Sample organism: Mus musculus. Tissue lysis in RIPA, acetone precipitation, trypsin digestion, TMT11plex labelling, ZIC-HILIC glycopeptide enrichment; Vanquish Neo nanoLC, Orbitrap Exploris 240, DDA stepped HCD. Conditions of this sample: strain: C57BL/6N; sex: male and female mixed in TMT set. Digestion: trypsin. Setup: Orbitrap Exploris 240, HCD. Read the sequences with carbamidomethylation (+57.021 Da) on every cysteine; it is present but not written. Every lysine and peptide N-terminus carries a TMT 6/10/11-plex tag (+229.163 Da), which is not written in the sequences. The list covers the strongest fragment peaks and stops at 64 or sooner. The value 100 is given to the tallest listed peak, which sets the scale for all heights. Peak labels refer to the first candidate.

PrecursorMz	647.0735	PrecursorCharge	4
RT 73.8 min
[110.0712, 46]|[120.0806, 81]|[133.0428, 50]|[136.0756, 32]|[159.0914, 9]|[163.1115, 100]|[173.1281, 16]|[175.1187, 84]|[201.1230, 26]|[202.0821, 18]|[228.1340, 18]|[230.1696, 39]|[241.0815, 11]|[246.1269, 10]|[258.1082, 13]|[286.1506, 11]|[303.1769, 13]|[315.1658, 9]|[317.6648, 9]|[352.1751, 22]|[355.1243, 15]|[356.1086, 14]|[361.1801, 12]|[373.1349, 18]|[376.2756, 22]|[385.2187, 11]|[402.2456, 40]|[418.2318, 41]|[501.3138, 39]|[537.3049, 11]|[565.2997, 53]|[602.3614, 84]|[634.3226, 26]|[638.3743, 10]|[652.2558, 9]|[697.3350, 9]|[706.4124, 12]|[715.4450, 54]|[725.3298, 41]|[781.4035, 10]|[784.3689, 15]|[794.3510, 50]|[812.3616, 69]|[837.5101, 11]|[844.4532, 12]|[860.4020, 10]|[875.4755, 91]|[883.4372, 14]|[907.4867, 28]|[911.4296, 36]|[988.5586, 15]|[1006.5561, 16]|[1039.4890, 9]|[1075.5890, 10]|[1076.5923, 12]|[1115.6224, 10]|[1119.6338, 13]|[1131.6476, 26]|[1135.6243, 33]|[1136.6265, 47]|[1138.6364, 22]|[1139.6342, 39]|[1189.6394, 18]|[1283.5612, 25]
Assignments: y1 +R at 175.1187, y2 +Q at 303.1769, y3 +V at 402.2456, y4 +V at 501.3138, y5 +T at 602.3614, y6 +L at 715.4450, y7 +C at 875.4755, y8 +L at 988.5586, y9 +S at 1075.5890, y10 +N at 1189.6394, b2 +MG at 418.2318, b3 +F at 565.2997, b4 +C at 725.3298, b5 +S at 812.3616, b6 +V at 911.4296, b7 +Q at 1039.4890, b9 +ED at 1283.5612, y2-NH3 at 286.1506, y3-NH3 at 385.2187, b5-H2O at 794.3510, a3 at 537.3049, a4 at 697.3350, a5 at 784.3689, a6 at 883.4372, internal-SL-CO at 173.1281, internal-SL at 201.1230, internal-NS at 202.0821, internal-VQ at 228.1340, internal-QE at 258.1082, internal-SVQ at 315.1658, internal-QED-H2O at 355.1243, internal-QED at 373.1349, imm(F) at 120.0806, imm(C(cam)) at 133.0428, tag ion at 230.1696, y9 iso1 at 1076.5923
Peptide candidates:
- MGFCSVQEDINSLCLTVVQR, probability 99%
Mods: only the fixed ones; Chemical formula: C106[13C]4H182N29[15N]O35S3; Theoretical neutral mass: 2584.2651 Da; Precursor mass error: -0.1 ppm; Bonds covered: 17 of 19; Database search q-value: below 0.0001; Measured neutral mass: 2584.265 Da; Stretches of unproven order: M1-G2, E8-D9